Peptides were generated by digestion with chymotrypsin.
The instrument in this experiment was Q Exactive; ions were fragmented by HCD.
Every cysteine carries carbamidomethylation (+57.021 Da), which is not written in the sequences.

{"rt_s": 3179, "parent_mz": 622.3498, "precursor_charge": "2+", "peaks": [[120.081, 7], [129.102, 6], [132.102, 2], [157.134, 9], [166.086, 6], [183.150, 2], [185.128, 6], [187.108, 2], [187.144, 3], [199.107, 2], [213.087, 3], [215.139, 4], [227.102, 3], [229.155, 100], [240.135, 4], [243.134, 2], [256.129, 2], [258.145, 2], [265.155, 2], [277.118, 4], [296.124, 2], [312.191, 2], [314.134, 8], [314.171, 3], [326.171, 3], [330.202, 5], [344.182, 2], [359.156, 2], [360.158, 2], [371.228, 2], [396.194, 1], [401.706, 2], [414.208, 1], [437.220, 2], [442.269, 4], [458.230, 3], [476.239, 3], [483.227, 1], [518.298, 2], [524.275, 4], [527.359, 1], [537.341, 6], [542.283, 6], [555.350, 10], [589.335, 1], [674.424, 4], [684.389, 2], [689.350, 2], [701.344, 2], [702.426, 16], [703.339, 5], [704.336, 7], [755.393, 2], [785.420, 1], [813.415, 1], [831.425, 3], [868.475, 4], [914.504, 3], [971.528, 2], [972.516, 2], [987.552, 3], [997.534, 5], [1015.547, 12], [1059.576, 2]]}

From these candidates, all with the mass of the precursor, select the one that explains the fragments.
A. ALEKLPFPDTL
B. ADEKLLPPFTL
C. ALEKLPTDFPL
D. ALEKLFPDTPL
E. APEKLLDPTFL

The answer is ALEKLFPDTPL, option D. b and y ions with a match: 7 for A, 1 for B, 10 for C, 13 for D and 1 for E.

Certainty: very strong
Fragment annotation: immonium F (120.081), y1 (132.102), a2 (157.134), b2 (185.128), internal-TP (199.107), internal-PD (213.087), internal-LE-CO (215.139), y2 (229.155), internal-EK-H2O (240.135), internal-LE (243.134), internal-EK (258.145), internal-PDT-H2O (296.124), y3-H2O (312.191), internal-PDT (314.134), b3 (314.171), y3 (330.202), internal-FPD (360.158), internal-LEK (371.228), b4 (442.269), internal-EKLF (518.298), y5-H2O (524.275), a5 (527.359), b5-H2O (537.341), y5 (542.283), b5 (555.350), a6 (674.424), y6 (689.350), b6 (702.426), b8 (914.504), a9 (987.552), b9-H2O (997.534), b9 (1015.547), y9 (1059.576)